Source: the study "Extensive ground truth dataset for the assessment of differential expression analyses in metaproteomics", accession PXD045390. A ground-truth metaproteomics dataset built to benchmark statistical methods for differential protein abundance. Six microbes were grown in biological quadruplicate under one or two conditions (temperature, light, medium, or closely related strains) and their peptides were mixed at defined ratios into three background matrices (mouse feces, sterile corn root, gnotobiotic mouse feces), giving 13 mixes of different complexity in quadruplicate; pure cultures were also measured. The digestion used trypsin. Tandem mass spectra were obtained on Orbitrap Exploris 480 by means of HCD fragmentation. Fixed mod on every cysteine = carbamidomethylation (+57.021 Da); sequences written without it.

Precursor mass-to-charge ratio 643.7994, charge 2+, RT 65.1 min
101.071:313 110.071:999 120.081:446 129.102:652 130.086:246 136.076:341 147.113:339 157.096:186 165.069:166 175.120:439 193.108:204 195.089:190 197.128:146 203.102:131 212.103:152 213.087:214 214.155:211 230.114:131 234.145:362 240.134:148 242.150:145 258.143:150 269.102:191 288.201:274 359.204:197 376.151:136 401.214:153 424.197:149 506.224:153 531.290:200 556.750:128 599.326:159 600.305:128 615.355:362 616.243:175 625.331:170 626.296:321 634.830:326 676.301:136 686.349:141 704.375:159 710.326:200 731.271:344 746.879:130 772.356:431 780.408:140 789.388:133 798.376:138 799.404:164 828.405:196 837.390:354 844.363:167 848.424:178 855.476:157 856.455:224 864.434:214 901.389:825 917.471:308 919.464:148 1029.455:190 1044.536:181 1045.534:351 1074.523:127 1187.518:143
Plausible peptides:
1. VGTQGLDM[+15.9949]MYR, 0.60
2. VGTQGLDMM[+15.9949]YR, 0.35
Precursor neutral mass: 1285.584 Da
Peak assignments (best match): {"y1": 175.120, "y5": 731.271, "y6": 844.363, "y7": 901.389, "y8": 1029.455, "y10": 1187.518, "b2": 157.096, "b3": 258.143, "y7-CH4SO": 837.390, "y8-H2O^2": 506.224, "y9-H2O^2": 556.750, "b3-H2O": 240.134, "a2": 129.102, "internal-LDM[+15.9949]": 376.151, "immonium Q": 101.071, "immonium Y": 136.076}